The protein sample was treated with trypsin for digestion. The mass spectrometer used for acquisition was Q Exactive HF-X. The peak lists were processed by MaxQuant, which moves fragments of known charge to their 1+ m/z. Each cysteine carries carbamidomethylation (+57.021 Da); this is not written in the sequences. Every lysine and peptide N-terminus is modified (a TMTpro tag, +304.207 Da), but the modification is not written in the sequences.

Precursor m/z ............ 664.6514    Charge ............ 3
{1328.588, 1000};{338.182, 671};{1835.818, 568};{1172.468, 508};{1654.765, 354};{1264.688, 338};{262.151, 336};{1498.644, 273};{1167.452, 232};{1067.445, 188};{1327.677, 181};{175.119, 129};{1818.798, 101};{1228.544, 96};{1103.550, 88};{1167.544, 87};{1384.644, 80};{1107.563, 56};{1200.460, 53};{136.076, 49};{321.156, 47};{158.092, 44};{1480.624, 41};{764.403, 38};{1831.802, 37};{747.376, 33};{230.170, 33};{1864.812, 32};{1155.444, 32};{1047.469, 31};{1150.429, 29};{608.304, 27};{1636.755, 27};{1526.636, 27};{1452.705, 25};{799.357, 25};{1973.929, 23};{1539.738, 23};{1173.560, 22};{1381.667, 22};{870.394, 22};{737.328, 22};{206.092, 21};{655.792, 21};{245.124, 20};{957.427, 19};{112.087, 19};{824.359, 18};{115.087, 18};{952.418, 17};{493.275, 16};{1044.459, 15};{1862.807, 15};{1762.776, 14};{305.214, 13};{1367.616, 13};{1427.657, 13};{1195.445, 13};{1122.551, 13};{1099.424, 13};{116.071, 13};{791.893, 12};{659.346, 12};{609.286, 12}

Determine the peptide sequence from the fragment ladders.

Precursor neutral mass is 1990.932 Da (m/z 664.6514, charge state 3+).

y series | from C-terminus | start H2O + H+ (19.018):
y1 175.119: +156.101 = R
y2 338.182: +163.063 = Y
y? 799.357: +461.175 = residues not identified by this step
y? 870.394: +71.037 = A
y? 957.427: +87.033 = S
y? 1044.459: +87.032 = S
y? 1228.544: +184.085 = a gap that could be P + S
y? 1384.644: +156.100 = R
Interval from the last y ion to the full peptide (MH+): 607.30 = residues not identified by this step

b series | from N-terminus | start H+ (1.007):
b2 493.275: +492.268 = a gap that could be G + M, or S + T, after taking off the terminal +304.21
b3 608.304: +115.029 = D
b4 764.403: +156.099 = R
b? 1122.551: +358.148 = residues not identified by this step
b? 1381.667: +259.116 = a gap that could be C(+57.02) + V, or M + Q
b? 1452.705: +71.038 = A
b? 1539.738: +87.033 = S
b? 1654.765: +115.027 = D
From the final b ion to the whole peptide (MH+ minus water): 319.16 = a gap that could be R + Y

Joining the ladders at b 1381.667 and y 799.357: 188.08 = a gap that could be G + M, or S + T

So far the sequence reads [492.268 Da]DR[184.085 Da]SSA[188.08 Da]ASDYR, with masses in place of the unread parts.

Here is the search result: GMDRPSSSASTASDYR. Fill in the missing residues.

(+304.21)-GM accounts for the 492.268 gap (calc. 492.269).
PS accounts for the 184.085 gap (calc. 184.085).
ST accounts for the 188.08 gap (calc. 188.080).
The whole peptide comes to 1990.934 Da, against 1990.932 measured.

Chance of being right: 99%
Ions assigned:
- 112.087: R-NH3 immonium
- 136.076: Y immonium
- 158.092: y(1)-NH3
- 175.119: y(1)
- 305.214: tag ion
- 321.156: y(2)-NH3
- 338.182: y(2)
- 493.275: b(2)
- 608.304: b(3)
- 747.376: b(4)-NH3
- 764.403: b(4)
- 799.357: y(7)
- 870.394: y(8)
- 957.427: y(9)
- 1044.459: y(10)
- 1122.551: b(8)
- 1228.544: y(12)
- 1367.616: y(13)-NH3
- 1381.667: b(11)
- 1384.644: y(13)
- 1452.705: b(12)
- 1539.738: b(13)
- 1636.755: b(14)-H2O
- 1654.765: b(14)